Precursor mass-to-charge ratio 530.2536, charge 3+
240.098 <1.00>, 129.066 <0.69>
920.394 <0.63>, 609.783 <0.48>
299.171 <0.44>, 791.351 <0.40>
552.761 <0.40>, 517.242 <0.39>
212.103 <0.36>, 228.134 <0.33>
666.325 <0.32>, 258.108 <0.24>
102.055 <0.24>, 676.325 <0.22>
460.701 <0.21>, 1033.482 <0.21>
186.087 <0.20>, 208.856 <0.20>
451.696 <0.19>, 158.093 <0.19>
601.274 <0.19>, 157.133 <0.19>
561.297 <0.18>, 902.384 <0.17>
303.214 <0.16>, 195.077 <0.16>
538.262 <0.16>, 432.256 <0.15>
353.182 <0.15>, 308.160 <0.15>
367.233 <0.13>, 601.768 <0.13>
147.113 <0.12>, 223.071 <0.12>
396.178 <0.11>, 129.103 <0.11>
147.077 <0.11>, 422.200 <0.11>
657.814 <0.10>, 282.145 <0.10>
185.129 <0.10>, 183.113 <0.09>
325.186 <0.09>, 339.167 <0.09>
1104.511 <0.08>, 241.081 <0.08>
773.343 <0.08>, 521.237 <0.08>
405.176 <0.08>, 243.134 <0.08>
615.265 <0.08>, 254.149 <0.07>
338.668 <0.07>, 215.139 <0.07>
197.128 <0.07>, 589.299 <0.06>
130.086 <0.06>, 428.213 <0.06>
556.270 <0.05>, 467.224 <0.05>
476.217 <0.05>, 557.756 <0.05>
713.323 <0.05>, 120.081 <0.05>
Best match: EQLNALEDDEERK 99%
Modified residues: none | Precursor mass error: +0.8 ppm | Matched intensity: 73% | Bond coverage: 11 of 12 | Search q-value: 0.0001
Interpreted peaks: 147.11 is y1, 303.21 is y2, 432.26 is y3, 561.30 is y4, 676.33 is y5, 338.67 is y5++, 791.35 is y6, 396.18 is y6++, 920.39 is y7, 460.70 is y7++, 1033.48 is y8, 517.24 is y8++, 1104.51 is y9, 552.76 is y9++, 609.78 is y10++, 666.33 is y11++, 258.11 is b2, 556.27 is b5, 129.10 is y1-H2O, 130.09 is y1-NH3, 773.34 is y6-H2O, 902.38 is y7-H2O, 451.70 is y7-H2O++, 601.27 is y10-NH3++, 657.81 is y11-NH3++, 240.10 is b2-H2O, 241.08 is b2-NH3, 353.18 is b3-H2O, 467.22 is b4-H2O, 538.26 is b5-H2O, 102.06 is a1, 157.13 is int. AL-CO, 158.09 is int. NA-CO, 185.13 is int. AL, 186.09 is int. NA, 215.14 is int. LE-CO, 228.13 is int. LN, 243.13 is int. LE, 299.17 is int. LNA, 428.21 is int. NALE

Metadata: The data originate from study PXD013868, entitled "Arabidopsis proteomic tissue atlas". The material is from Arabidopsis thaliana. Sample details: strain: Columbia-0; genotype: wild type. The peptides result from digestion with trypsin. Tandem mass spectra were obtained on Q Exactive HF by means of HCD fragmentation.